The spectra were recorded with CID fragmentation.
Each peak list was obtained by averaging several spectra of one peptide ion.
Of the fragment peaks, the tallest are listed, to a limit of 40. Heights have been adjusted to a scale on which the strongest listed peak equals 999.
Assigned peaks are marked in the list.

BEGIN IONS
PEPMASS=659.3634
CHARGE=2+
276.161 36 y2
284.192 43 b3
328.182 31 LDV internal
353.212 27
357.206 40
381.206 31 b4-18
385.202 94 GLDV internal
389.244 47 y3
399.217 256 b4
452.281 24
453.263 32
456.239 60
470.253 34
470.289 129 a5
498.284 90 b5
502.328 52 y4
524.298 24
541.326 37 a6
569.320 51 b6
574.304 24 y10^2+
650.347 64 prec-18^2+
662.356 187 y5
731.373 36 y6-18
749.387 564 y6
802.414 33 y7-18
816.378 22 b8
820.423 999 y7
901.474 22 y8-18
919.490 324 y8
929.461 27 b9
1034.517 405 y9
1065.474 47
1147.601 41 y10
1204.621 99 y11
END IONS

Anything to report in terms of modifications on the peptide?
Yes, it carries carbamidomethylation on C8.

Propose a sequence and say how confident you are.
LGLDVASC[+57.0215]LITR
P(correct): 0.99

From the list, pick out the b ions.
b3, b4, b5, b6, b8 and b9.